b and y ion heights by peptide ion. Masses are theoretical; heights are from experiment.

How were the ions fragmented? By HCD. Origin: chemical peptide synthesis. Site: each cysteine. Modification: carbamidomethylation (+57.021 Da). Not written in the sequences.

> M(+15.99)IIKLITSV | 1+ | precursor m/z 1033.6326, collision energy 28
261.1267; 36% (b2)
374.2108; 66% (b3)
502.3058; 19% (b4)
615.3898; 87% (b5)
660.4291; 33% (y6)
728.4739; 100% (b6)
773.5131; 13% (y7)
829.5215; 27% (b7)
916.5536; 16% (b8)

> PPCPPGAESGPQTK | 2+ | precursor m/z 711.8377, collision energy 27
147.1128; 10% (y1)
195.1128; 4% (b2)
248.1605; 32% (y2)
355.1435; 72% (b3)
452.1962; 9% (b4)
473.2718; 16% (y4)
486.2433; 11% (y10++)
530.2933; 12% (y5)
534.7697; 62% (y11++)
606.2704; 8% (b6)
614.7850; 73% (y12++)
617.3253; 20% (y6)
663.3113; 69% (y13++)
677.3076; 9% (b7)
746.3679; 4% (y7)
806.3502; 28% (b8)
874.4265; 9% (y9)
893.3822; 13% (b9)
950.4036; 32% (b10)
971.4792; 26% (y10)
1068.5320; 100% (y11)
1175.5150; 19% (b12)
1228.5626; 16% (y12)
1276.5626; 8% (b13)

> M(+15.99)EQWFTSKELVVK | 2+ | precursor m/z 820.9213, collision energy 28
147.1128; 69% (y1)
246.1812; 87% (y2)
277.0853; 54% (b2)
345.2496; 13% (y3)
405.1439; 90% (b3)
458.3337; 21% (y4)
591.2231; 38% (b4)
592.2581; 26% (b9++)
648.8001; 23% (b10++)
682.8823; 54% (y11++)
698.3343; 33% (b11++)
738.2916; 23% (b5)
802.5033; 28% (y7)
839.3392; 10% (b6)
903.5510; 72% (y8)
1050.6194; 100% (y9)
1183.5088; 23% (b9)
1236.6987; 74% (y10)
1296.5929; 13% (b10)
1364.7573; 10% (y11)
1395.6613; 28% (b11)
1493.7998; 10% (y12)

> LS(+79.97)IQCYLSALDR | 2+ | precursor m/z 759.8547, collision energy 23
175.1190; 18% (y1)
281.0897; 11% (b2)
290.1459; 24% (y2)
403.2299; 30% (y3)
474.2671; 30% (y4)
522.2324; 19% (b4)
561.2991; 90% (y5)
563.2715; 19% (y9++)
619.8135; 7% (y10++)
674.3832; 55% (y6)
837.4465; 55% (y7)
997.4772; 100% (y8)
1125.5358; 45% (y9)
1238.6198; 11% (y10)